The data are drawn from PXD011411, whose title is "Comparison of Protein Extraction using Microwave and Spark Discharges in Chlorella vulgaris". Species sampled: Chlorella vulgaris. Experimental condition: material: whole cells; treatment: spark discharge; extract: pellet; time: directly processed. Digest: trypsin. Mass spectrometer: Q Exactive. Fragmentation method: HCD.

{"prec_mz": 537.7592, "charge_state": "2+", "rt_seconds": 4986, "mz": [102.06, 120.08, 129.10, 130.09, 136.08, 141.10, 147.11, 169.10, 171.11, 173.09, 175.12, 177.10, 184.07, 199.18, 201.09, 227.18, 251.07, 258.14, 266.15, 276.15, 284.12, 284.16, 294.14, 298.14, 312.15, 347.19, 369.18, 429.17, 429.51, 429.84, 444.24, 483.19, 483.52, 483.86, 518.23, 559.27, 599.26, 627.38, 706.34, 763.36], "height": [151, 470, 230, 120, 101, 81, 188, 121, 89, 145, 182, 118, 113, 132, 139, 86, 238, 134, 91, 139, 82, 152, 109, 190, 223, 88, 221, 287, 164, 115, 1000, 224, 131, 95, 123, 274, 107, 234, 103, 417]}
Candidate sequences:
1. [-17.0265]-QSIGFDPAEK (confidence 99%)
Formula: C48H71N11O17
Mass error: +0.8 ppm
Bonds covered: 7 of 9
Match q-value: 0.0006
Protein match: Antifreeze protein (D9Q98_007846, A0A9D4THN4)
Location: 118-127
Taxon: Chlorella vulgaris
Measured neutral mass: 1073.504 Da
Assignments:
m/z 102.06: imm(E)
m/z 120.08: imm(F)
m/z 129.10: y1-18
m/z 130.09: y1-17
m/z 141.10: int. PA-28
m/z 147.11: y1
m/z 169.10: int. PA
m/z 171.11: int. IG
m/z 173.09: int. AE-28
m/z 201.09: int. AE
m/z 258.14: y2-18
m/z 276.15: y2
m/z 284.12: int. DPA
m/z 284.16: a3
m/z 294.14: b3-18
m/z 298.14: int. PAE
m/z 312.15: b3
m/z 347.19: y3
m/z 369.18: b4
m/z 444.24: y4
m/z 559.27: y5
m/z 706.34: y6
m/z 763.36: y7